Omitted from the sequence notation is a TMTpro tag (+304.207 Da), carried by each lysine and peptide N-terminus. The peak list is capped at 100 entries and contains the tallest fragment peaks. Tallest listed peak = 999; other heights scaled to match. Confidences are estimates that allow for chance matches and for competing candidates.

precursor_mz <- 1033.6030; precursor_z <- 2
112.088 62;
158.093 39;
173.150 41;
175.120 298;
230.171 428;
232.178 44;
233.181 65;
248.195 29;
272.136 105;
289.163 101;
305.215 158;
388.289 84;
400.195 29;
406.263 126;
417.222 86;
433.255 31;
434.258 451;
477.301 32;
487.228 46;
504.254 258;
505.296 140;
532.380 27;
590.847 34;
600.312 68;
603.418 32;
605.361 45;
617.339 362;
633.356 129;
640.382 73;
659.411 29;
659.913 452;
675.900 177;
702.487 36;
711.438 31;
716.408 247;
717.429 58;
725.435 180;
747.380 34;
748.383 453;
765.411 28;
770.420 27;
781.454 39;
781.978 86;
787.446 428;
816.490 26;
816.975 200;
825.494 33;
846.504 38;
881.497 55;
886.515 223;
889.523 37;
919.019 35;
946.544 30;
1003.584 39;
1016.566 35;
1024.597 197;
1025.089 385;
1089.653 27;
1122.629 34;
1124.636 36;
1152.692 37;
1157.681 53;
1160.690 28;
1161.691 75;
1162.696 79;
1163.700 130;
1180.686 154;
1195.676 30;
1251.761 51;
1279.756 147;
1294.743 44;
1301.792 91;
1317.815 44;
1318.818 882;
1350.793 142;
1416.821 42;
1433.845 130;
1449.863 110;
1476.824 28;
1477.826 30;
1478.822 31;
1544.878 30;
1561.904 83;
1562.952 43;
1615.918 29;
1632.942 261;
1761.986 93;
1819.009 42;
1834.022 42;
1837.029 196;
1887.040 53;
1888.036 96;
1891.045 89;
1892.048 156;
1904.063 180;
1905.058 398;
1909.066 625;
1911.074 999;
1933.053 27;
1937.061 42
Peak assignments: 112.088 is R-NH3 immonium, 158.093 is y1-NH3, 175.120 is y1, 272.136 is y2-NH3, 289.163 is y2, 305.215 is intact tag, 400.195 is y3-NH3, 406.263 is a1, 417.222 is y3, 434.258 is b1, 477.301 is a2, 487.228 is y4-NH3, 504.254 is y4, 505.296 is b2, 532.380 is int. KV, 600.312 is y5-NH3, 603.418 is int. KVA, 605.361 is a3, 617.339 is y5, 633.356 is b3, 640.382 is b6(2+), 659.913 is y9(2+), 675.900 is b7(2+), 702.487 is int. KVAV, 716.408 is y6, 717.429 is y10(2+), 725.435 is b8(2+), 748.383 is b4, 770.420 is y7-NH3, 781.454 is y11(2+), 781.978 is b9(2+), 787.446 is y7, 816.490 is b10-H2O(2+), 816.975 is y12(2+), 825.494 is b10(2+), 886.515 is y8, 889.523 is b11(2+), 946.544 is b12(2+), 1024.597 is p-H2O(2+), 1025.089 is p-NH3(2+), 1152.692 is a5, 1180.686 is b5, 1251.761 is a6, 1279.756 is b6, 1301.792 is y9-NH3, 1318.818 is y9, 1350.793 is b7, 1416.821 is y10-NH3, 1433.845 is y10, 1449.863 is b8, 1544.878 is y11-NH3, 1561.904 is y11, 1562.952 is b9, 1615.918 is y12-NH3, 1632.942 is y12
Assignment: EAQDKVAVLSQNR
Match probability: 0.99
Mods: only the fixed ones; Molecular formula: C76[13C]14H154N22[15N]4O28; Error: +6.7 ppm; Matched intensity: 63%; Bonds covered: 12 of 12; Precursor neutral mass: 2065.191 Da; Order taken from the database: none

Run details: Sampled organism(s): Mus musculus. The study examines how protein solubility changes in mouse liver with age, profiling soluble and insoluble (insolubilome) protein fractions. Liver tissue fractions from mice of different ages were TMT 18-plex labelled, pooled and fractionated, so each run holds all conditions. Recorded for this sample: run type: fraction series; material: liver; fraction: 40. The proteins had been digested by trypsin. Run on Orbitrap Exploris 480, fragmented with HCD.